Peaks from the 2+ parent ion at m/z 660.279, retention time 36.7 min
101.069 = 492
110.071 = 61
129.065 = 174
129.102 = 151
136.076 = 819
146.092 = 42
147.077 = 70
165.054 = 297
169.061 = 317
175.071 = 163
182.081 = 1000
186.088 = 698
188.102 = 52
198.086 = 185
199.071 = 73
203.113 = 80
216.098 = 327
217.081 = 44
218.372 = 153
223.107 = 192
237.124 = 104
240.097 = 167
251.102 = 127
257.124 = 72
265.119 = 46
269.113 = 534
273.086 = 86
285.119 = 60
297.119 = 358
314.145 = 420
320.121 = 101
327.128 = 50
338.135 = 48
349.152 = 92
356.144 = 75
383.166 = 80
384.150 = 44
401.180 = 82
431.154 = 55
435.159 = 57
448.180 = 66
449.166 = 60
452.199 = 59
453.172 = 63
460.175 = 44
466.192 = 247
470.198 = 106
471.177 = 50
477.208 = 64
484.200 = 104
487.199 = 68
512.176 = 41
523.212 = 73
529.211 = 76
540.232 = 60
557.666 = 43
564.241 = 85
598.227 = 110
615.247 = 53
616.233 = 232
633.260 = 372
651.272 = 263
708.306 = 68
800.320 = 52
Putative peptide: GQQSSYGQQSSY
How sure: almost certain
Other possibilities: n/a
Chemical formula: C54H78N16O23; Explained intensity: 69%; Cleavages seen: 8 of 11; Protein: RNA-binding protein EWS (EWSR1, Q01844); Species: Homo sapiens; Precursor neutral mass: 1318.543 Da
Explained peaks:
101.069: imm Q
136.076: imm Y
147.077: int(SS-CO)
169.061: b2-NH3
175.071: int(SS)
182.081: y1
186.088: b2
188.102: int(QS-CO)
198.086: int(QS-H2O)
216.098: int(QS)
251.102: y2-H2O
257.124: int(QQ)
269.113: y2
297.119: b3-NH3
314.145: b3
338.135: y3-H2O
349.152: int(YGQ)
356.144: y3
383.166: b4-H2O
384.150: b4-NH3
401.180: b4
466.192: y4-H2O
470.198: b5-H2O
471.177: b5-NH3
477.208: int(YGQQ)
484.200: y4
633.260: b6-H2O
651.272: b6

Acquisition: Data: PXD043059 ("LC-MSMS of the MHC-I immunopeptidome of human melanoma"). Derived from Homo sapiens. Experimental condition: extract: MHC class I immunoprecipitated peptides. Note that the peptides were measured with no protease digestion. MS used: orbitrap.